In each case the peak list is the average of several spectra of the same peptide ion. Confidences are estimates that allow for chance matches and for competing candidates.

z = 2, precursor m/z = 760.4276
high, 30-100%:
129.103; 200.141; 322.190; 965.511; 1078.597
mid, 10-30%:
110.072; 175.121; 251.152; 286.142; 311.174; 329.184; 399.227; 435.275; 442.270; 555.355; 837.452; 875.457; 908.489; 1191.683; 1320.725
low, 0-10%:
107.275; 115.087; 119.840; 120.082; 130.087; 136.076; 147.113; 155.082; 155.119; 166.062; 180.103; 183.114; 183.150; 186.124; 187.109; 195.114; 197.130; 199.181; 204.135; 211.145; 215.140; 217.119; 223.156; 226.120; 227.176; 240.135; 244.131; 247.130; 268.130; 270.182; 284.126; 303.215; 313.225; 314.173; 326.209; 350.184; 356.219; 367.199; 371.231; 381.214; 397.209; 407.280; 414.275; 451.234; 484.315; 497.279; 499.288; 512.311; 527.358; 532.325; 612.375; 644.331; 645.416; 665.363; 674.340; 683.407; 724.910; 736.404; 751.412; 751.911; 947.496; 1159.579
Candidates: {"AKEILGATATLEFR": "99%"}
Modified residues: none | Chemical formula: C68H114N18O21 | Calculated monoisotopic mass: 1518.8406 Da | Explained intensity: 59% | Bond coverage: 12 of 13 | Taxon: Escherichia coli | Residues whose order the peaks leave open: T10-L11
Identified fragments:
immonium F	120.082
y(1)	175.121
b(2)-NH3	183.114
int. TL-H2O	197.130
int. IL-CO	199.181
b(2)	200.141
int. TL	215.140
int. ATA-H2O	226.120
int. IL	227.176
int. ATA	244.131
b(3)-H2O	311.174
y(2)	322.190
b(3)	329.184
int. EIL	356.219
int. KEI	371.231
a(4)	414.275
b(4)	442.270
y(3)	451.234
int. KEIL	484.315
a(5)	527.358
b(5)	555.355
b(6)	612.375
y(5)	665.363
b(7)	683.407
y(13)++	724.910
y(6)	736.404
y(7)	837.452
y(8)	908.489
y(9)-H2O	947.496
y(9)	965.511
y(10)	1078.597
y(11)	1191.683
y(12)	1320.725

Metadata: Taxon: Escherichia coli. Spectra were acquired by HCD fragmentation.